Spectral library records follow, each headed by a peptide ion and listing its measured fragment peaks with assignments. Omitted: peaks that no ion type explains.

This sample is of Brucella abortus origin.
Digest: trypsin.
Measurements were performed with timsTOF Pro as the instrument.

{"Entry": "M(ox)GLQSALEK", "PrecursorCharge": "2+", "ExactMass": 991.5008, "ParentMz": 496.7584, "moz": [258.14, 276.15, 318.15, 460.28, 540.28, 547.31, 657.36, 658.34, 675.37, 788.45, 845.47], "rel": [16.0, 10.9, 22.7, 18.1, 15.2, 61.2, 29.5, 54.6, 100.0, 27.4, 21.2], "annotation": ["y2-H2O", "y2", "b3", "y4", "b6-CH4SO", "y5", "y6-H2O", "y6-NH3", "y6", "y7", "y8"]}
Probability: 99%